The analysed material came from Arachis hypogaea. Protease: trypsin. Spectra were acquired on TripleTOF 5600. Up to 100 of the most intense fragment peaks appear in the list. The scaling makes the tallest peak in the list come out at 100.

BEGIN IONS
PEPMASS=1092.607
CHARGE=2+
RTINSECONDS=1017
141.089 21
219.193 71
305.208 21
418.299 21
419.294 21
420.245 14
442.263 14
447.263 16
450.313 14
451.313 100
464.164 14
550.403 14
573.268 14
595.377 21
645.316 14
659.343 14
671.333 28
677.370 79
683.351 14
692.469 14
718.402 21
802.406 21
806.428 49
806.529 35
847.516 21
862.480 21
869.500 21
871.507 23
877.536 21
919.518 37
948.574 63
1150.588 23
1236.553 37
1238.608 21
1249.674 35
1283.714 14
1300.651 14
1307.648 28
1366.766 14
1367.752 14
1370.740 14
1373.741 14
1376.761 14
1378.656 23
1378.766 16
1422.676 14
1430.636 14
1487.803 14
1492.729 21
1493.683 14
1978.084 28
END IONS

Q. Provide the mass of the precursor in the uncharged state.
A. 2183.199 Da, calculated as (m/z − 1.00728) × 2.

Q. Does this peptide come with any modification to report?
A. Yes. Modification(s): an iTRAQ 8-plex tag on the N-terminus and an iTRAQ 8-plex tag on K17.

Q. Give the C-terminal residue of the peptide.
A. Lysine, symbol K.

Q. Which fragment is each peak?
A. y1 451.313, y4 692.469, y7 877.536, y8 948.574, y12 1378.766, b1 418.299, b4 677.370, b5 806.428, b6 919.518, b10 1307.648, b11 1378.656, b13 1492.729

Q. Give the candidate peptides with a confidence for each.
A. (itraq8)-LGSDELDSDAAGGAAVK(itraq8) [secure, 99%]

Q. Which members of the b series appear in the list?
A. b1, b4, b5, b6, b10, b11 and b13.

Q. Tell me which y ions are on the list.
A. y1, y4, y7, y8 and y12.

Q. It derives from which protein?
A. Pro-apoptotic serine protease NMA111 (Ahy_B03g063014, A0A444ZVZ5), residues 9 to 25.